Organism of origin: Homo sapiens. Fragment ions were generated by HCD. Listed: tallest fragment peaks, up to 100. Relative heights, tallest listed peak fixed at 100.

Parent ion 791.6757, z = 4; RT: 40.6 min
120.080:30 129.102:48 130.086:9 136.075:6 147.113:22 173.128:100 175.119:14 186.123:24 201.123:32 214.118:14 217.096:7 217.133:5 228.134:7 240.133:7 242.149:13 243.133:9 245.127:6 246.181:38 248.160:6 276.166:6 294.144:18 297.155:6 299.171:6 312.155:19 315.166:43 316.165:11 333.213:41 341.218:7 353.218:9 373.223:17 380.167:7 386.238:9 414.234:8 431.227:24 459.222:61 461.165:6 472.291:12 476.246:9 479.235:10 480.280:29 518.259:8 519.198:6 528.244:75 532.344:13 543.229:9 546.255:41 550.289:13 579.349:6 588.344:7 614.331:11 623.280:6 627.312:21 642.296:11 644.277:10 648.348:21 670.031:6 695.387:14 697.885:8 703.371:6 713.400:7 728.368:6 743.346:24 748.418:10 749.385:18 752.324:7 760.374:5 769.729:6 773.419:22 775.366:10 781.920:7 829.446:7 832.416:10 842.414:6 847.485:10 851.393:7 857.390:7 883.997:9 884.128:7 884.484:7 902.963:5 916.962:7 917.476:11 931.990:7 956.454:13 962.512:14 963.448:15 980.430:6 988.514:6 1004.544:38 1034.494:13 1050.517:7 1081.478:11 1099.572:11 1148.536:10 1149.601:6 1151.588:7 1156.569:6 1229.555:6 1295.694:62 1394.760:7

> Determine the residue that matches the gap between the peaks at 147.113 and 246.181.
The residue matching the gap of 99.068 is valine (V), residue mass 99.068.

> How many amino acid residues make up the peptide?
30 residues long.

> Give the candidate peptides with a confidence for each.
  SLNVTYGGHQVPGSPFKVPVHDVTDASKVK - confident, 99%

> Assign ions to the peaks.
mz,ion
120.080,immonium F
129.102,y1-H2O
130.086,y1-NH3
136.075,immonium Y
147.113,y1
173.128,a2
201.123,b2
246.181,y2
297.155,b3-H2O
315.166,b3
373.223,int(PFK)
380.167,int(GGHQ)
386.238,a4
414.234,b4
472.291,int(PFKV)
532.344,y5
550.289,y10 2+
614.331,int(PGSPFK)
627.312,b12 2+
648.348,y12 2+
670.031,y19 3+
697.885,y13 2+
748.418,y7
775.366,b8-NH3
829.446,y24 3+
847.485,y8
883.997,y16 2+
917.476,y26 3+
962.512,y9
988.514,y28 3+
1004.544,y19 2+
1099.572,y10
1156.569,b11
1295.694,y12
1394.760,y13

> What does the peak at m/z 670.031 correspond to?
The ion observed at m/z 670.031 is y19 3+. It represents the last 19 residues (PGSPFKVPVHDVTDASKVK), charge 3+.

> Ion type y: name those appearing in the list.
y1, y2, y5, y7, y8, y9, y10, y12, y13, y16, y19, y24, y26 and y28.

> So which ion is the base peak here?
You are looking at a2 at m/z 173.128, which corresponds to the first 2 residues (SL), charge 1+, minus CO.

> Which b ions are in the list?
b2, b3, b4, b11 and b12.